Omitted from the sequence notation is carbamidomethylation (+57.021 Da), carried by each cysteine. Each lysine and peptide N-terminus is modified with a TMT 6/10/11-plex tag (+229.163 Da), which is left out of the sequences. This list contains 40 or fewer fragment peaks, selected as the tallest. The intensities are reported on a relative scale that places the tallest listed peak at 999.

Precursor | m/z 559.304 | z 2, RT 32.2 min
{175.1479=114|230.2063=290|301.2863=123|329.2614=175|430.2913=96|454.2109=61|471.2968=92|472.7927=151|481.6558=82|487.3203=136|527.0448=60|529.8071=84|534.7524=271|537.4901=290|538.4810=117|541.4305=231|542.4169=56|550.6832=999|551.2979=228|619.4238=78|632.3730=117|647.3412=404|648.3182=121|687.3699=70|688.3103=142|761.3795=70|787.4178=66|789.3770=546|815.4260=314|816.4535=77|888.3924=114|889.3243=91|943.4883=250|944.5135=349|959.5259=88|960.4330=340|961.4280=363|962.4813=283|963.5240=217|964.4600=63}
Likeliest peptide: VTGCPAQR - 99%
Modifications: only the fixed ones; Formula: C43[13C]4H81N14[15N]O14S; Theoretical neutral mass: 1116.5913 Da; Bond coverage: 6 of 7; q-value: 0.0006; From protein: CD83 antigen (CD83, Q01151); Order taken from the database: P5-A6
Ion assignments:
{175.1479=114 unknown|230.2063=290 unknown|301.2863=123 unknown|329.2614=175 unknown|430.2913=96 b2|454.2109=61 unknown|471.2968=92 unknown|472.7927=151 unknown|481.6558=82 unknown|487.3203=136 b3|527.0448=60 unknown|529.8071=84 unknown|534.7524=271 unknown|537.4901=290 unknown|538.4810=117 unknown|541.4305=231 unknown|542.4169=56 unknown|550.6832=999 unknown|551.2979=228 unknown|619.4238=78 unknown|632.3730=117 unknown|647.3412=404 b4|648.3182=121 unknown|687.3699=70 unknown|688.3103=142 y6|761.3795=70 unknown|787.4178=66 unknown|789.3770=546 y7|815.4260=314 b6|816.4535=77 unknown|888.3924=114 unknown|889.3243=91 unknown|943.4883=250 b7|944.5135=349 unknown|959.5259=88 unknown|960.4330=340 unknown|961.4280=363 unknown|962.4813=283 unknown|963.5240=217 unknown|964.4600=63 unknown}

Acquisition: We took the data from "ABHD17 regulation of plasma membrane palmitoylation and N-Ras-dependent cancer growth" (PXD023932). The sample analysed here came from Homo sapiens. Sample details: strain: OCI-AML3; material: cells. The peptides result from digestion with trypsin. The peptide ions were fragmented by CID.